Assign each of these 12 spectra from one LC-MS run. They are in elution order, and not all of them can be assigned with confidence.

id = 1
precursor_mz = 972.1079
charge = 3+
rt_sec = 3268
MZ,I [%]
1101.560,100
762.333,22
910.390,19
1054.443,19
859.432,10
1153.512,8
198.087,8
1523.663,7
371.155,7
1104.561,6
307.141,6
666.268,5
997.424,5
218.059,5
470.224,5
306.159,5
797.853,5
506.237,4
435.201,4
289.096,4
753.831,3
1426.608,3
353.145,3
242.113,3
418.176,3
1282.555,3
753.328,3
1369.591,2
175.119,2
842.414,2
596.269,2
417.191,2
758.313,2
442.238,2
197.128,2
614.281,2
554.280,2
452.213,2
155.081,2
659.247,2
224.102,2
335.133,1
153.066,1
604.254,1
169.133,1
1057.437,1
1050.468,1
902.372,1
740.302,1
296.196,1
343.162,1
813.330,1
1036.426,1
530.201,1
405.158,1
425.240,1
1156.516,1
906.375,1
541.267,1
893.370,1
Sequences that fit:
1. M(+15.99)EDEIAALVVDNGSGMC(+57.02)KAGFAGDDAPR picked at isotope +2, less likely, 20%
2. PYHFSSDDC(+57.02)GMSFATSREQRLHQR picked at isotope +2, less likely, 5%
Annotated peaks for the leading candidate: 175.119: y1; 1104.561: y11; 1369.591: b27²⁺; 758.313: b7-H2O

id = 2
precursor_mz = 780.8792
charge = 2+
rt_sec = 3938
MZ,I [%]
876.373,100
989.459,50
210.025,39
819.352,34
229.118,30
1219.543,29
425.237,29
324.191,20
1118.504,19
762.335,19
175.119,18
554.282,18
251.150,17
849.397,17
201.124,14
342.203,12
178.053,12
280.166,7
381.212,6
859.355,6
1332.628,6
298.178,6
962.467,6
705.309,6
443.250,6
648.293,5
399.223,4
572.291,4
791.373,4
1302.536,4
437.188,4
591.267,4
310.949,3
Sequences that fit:
1. (+26.02)-TTITELGGGGGGGGGGMR, more likely than not, 80%
Annotated peaks: 175.119: y1; 591.267: y7; 648.293: y8; 705.309: y9; 762.335: y10; 819.352: y11; 876.373: y12; 989.459: y13; 1118.504: y14; 1219.543: y15; 1332.628: y16; 229.118: b2; 342.203: b3; 443.250: b4; 572.291: b5; 859.355: y12-NH3; 324.191: b3-H2O; 425.237: b4-H2O; 554.282: b5-H2O; 201.124: a2

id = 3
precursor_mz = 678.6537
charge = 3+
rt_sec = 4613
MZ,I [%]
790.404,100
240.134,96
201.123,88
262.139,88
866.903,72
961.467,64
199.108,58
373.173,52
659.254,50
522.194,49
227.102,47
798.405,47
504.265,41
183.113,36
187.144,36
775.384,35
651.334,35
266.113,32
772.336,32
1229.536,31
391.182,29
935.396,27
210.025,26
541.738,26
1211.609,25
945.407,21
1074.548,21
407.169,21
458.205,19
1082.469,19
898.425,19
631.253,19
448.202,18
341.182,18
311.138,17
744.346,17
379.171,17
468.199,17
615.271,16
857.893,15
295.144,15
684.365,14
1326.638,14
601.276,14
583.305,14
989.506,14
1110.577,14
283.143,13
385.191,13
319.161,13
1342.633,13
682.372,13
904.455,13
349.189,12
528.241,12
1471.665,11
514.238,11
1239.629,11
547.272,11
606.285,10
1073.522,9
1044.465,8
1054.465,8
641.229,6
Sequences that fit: no reliable match

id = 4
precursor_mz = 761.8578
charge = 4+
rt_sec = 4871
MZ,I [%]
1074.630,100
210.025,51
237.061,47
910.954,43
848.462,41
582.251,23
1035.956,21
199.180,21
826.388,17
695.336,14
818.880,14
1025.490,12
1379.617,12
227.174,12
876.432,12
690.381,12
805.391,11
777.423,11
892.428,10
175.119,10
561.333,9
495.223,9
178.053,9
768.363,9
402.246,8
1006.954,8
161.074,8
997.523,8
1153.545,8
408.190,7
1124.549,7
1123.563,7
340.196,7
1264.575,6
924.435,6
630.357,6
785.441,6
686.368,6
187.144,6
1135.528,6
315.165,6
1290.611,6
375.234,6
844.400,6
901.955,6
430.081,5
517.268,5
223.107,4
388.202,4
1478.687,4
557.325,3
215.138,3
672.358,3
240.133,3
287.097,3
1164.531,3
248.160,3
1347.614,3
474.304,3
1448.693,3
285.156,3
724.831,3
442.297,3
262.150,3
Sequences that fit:
1. GM(+15.99)GGLGGGLGSLGGGDFTSTGHQTTQISSC(+57.02)TK picked at isotope +2, almost certain, 99%
Annotated peaks: 248.160: y2; 408.190: y3; 495.223: y4; 582.251: y5; 695.336: y6; 924.435: y8; 1025.490: y9; 1153.545: y10; 1290.611: y11; 1347.614: y12; 1448.693: y13; 724.831: y13²⁺; 768.363: y14²⁺; 818.880: y15²⁺; 892.428: y16²⁺; 1006.954: y19²⁺; 1135.528: y22²⁺; 805.391: y7-H2O; 285.156: internal-GGLG; 287.097: internal-GGGD; 315.165: internal-GLGS

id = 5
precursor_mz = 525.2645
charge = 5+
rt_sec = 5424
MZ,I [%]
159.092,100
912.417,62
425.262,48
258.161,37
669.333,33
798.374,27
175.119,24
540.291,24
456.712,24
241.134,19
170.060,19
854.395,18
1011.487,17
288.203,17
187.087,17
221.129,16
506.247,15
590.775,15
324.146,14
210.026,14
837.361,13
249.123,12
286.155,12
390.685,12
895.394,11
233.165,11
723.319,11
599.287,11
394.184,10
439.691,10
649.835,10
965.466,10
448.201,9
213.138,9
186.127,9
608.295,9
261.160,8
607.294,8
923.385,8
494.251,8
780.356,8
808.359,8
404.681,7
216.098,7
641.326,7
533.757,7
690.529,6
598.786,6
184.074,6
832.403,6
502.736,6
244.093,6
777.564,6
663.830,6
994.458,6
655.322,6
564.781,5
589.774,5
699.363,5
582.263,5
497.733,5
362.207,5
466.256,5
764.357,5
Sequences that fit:
1. GIWHNDGK(+57.02)TFLVWVNEEDHLR, more likely than not, 70%
Annotated peaks: 175.119: y1; 288.203: y2; 425.262: y3; 213.138: y3²⁺; 540.291: y4; 669.333: y5; 798.374: y6; 912.417: y7; 456.712: y7²⁺; 1011.487: y8; 506.247: y8²⁺; 599.287: y9²⁺; 494.251: b4; 608.295: b5; 723.319: b6; 965.466: b8; 533.757: b9²⁺; 607.294: b10²⁺; 663.830: b11²⁺; 390.685: y6-H2O²⁺; 895.394: y7-NH3; 448.201: y7-NH3²⁺; 994.458: y8-NH3; 497.733: y8-NH3²⁺; 590.775: y9-NH3²⁺; 655.322: b11-NH3²⁺; 466.256: a4; 216.098: internal-NE-CO; 221.129: internal-TF-CO; 233.165: internal-FL-CO; 244.093: internal-NE; 249.123: internal-TF; 258.161: internal-VW-CO; 261.160: internal-FL; 286.155: internal-VW; 324.146: internal-WH; 362.207: internal-TFL; 159.092: W immonium

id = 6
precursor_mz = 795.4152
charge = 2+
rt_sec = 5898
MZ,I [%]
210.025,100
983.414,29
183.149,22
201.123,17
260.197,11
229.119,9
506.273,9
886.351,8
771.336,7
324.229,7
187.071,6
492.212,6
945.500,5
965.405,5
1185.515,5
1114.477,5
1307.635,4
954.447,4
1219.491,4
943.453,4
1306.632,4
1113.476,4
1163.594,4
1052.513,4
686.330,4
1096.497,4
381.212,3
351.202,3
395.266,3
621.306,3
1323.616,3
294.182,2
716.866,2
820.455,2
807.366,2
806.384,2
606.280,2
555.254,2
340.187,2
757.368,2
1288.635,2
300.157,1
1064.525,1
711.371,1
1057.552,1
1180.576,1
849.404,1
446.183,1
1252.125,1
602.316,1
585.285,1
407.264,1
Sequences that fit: unassigned

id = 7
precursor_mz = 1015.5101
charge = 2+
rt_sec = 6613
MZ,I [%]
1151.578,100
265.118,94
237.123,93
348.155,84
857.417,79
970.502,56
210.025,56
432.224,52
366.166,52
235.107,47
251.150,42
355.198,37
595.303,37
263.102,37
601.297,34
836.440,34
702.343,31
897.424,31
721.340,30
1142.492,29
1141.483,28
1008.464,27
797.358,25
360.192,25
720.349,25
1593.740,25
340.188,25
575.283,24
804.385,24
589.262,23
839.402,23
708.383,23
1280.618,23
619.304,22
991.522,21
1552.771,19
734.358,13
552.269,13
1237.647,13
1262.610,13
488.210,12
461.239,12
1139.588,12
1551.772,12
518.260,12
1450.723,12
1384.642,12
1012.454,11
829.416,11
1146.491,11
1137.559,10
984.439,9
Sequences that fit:
1. TYTITGLEPGTSYTIHIY, highly likely, 90%
Annotated peaks: 432.224: y3; 1151.578: y10; 1280.618: y11; 1450.723: y13; 1551.772: y14; 265.118: b2; 366.166: b3; 1262.610: y11-H2O; 348.155: b3-H2O; 461.239: b4-H2O; 619.304: b6-H2O; 237.123: a2; 340.188: internal-LEP; 1552.771: y14 iso1

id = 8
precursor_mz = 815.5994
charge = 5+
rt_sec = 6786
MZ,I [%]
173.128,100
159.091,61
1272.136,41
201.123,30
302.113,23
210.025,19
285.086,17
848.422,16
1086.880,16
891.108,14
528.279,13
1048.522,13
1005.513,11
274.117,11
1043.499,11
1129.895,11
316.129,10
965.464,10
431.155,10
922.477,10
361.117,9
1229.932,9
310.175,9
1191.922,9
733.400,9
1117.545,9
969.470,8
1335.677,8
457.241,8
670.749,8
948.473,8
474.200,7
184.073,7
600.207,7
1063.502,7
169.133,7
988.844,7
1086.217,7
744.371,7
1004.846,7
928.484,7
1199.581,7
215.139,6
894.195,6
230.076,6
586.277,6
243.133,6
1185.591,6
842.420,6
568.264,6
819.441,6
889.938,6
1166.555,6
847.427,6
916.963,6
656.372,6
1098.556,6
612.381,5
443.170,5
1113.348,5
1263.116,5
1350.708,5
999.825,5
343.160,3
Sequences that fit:
1. TVWDWELMN(+0.98)DIKPIW(+15.99)QRPAKEVEEDEYKAFYK, about even, 45%
2. TVWDWELMN(+0.98)DIKPIWQRP(+15.99)AKEVEEDEYKAFYK, less likely, 15%
3. TVWDWELM(+15.99)N(+0.98)DIKPIWQRPAKEVEEDEYKAFYK, less likely, 10%
4. TVWDWELM(+15.99)NDIKPIWQRPAKEVEEDEYKAFYK picked at isotope +1, less likely, 5%
Annotated peaks for the leading candidate: 310.175: y2; 457.241: y3; 528.279: y4; 656.372: y5; 819.441: y6; 948.473: y7; 1063.502: y8; 1166.555: y18²⁺; 1335.677: y21²⁺; 928.484: y22³⁺; 1229.932: y29³⁺; 201.123: b2; 1263.116: b20²⁺; 842.420: b20³⁺; 173.128: a2; 431.155: internal-DWE; 159.091: W immonium

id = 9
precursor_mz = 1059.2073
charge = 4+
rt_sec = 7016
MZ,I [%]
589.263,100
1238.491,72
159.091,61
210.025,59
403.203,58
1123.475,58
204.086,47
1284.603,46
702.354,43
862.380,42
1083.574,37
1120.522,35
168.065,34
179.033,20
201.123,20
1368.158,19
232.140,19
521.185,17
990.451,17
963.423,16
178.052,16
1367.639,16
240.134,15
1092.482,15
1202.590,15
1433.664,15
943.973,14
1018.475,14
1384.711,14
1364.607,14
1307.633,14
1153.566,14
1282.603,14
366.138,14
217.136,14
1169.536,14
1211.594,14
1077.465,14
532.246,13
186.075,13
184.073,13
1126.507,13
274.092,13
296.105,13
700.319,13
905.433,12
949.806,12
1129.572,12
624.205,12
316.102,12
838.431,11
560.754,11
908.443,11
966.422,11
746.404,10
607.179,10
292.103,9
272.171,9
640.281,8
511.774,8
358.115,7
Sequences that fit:
1. C(+57.02)YDNAGGASYVVGQTWEKPYQGWMMIDC(+57.02)TC(+57.02)LGEGNGR picked at isotope +3, highly likely, 85%
Annotated peaks: 232.140: y2; 403.203: y4; 532.246: y5; 589.263: y6; 702.354: y7; 862.380: y8; 963.423: y9; 1123.475: y10; 1238.491: y11; 624.205: b5; 607.179: b5-NH3; 296.105: a2; 159.091: W immonium

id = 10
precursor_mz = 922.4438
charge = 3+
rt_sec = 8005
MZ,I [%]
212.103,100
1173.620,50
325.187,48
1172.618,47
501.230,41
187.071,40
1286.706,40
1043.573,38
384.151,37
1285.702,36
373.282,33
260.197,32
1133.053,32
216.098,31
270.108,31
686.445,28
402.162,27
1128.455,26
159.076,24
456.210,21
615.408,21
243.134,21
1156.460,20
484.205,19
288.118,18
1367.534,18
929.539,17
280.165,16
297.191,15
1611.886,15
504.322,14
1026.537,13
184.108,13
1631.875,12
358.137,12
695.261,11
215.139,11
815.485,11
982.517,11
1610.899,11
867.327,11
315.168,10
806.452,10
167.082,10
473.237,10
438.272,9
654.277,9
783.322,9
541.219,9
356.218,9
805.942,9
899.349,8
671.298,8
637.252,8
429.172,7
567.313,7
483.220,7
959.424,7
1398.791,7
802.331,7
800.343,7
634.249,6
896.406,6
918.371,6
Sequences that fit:
1. DATNVGDEGGFAPNILENNEALELLK with a sodium ion in place of a proton (+21.982 Da); the site is not settled, highly likely, 90%
Annotated peaks: 260.197: y2; 373.282: y3; 615.408: y5; 686.445: y6; 815.485: y7; 929.539: y8; 1043.573: y9; 1172.618: y10; 1285.702: y11; 1398.791: y12; 1133.053: y21²⁺; 187.071: b2; 288.118: b3; 402.162: b4; 501.230: b5; 695.261: b7; 1156.460: b12; 270.108: b3-H2O; 384.151: b4-H2O; 483.220: b5-H2O; 484.205: b5-NH3; 159.076: a2; 473.237: a5; 1128.455: a12; 184.108: internal-PN-CO; 212.103: internal-PN; 215.139: internal-LE-CO; 216.098: internal-TN; 243.134: internal-LE; 315.168: internal-TNV; 325.187: internal-PNI; 356.218: internal-ILE; 358.137: internal-ENN; 429.172: internal-NNEA; 438.272: internal-PNIL; 567.313: internal-PNILE; 1173.620: y10 iso1; 1286.706: y11 iso1

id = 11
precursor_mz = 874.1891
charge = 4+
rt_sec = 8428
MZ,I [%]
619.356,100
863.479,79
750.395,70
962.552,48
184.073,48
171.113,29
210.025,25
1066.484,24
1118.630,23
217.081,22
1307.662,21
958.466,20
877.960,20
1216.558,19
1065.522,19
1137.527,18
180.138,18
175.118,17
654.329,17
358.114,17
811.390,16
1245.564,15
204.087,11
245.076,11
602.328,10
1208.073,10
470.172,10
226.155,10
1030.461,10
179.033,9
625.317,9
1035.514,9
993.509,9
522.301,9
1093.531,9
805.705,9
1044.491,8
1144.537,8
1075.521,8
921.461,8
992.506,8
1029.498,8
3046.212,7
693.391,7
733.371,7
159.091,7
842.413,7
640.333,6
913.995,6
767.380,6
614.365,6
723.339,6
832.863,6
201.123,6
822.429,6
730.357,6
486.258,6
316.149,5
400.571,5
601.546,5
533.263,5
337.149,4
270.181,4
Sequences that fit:
1. VAVSEVAH(+15.99)QASLDVDEAGATAAAATGVVLMPLSFR with an aluminium ion in place of three protons (+23.958 Da); the site is not settled, about even, 40%
Annotated peaks: 175.118: y1; 522.301: y4; 619.356: y5; 750.395: y6; 863.479: y7; 962.552: y8; 1118.630: y10; 1075.521: y32³⁺; 171.113: b2; 270.181: b3; 486.258: b5; 602.328: y5-NH3; 733.371: y6-NH3; 201.123: internal-SL; 217.081: internal-SE; 316.149: internal-VSE

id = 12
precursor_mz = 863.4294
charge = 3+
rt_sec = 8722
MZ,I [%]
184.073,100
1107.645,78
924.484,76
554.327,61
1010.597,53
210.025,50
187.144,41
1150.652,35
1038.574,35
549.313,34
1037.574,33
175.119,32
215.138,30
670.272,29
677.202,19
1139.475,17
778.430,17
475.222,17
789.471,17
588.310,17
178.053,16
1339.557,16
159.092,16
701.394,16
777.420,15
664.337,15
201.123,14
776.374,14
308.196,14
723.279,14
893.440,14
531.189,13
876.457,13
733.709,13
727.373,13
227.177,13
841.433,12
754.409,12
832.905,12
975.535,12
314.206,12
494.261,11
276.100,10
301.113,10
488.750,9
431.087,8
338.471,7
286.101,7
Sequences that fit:
1. AEYFRDQEGQDVLLFIDNIFR, highly likely, 90%
Annotated peaks: 175.119: y1; 549.313: y4; 664.337: y5; 777.420: y6; 924.484: y7; 1037.574: y8; 1150.652: y9; 1339.557: b11; 670.272: b11²⁺; 832.905: b14²⁺; 301.113: internal-GQD; 1038.574: y8 iso1

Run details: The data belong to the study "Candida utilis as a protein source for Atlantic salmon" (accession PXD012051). The biological material was derived from Salmo salar. Sample conditions: material: blood plasma. For digestion, trypsin was used. The experiment used Q Exactive as its mass spectrometer.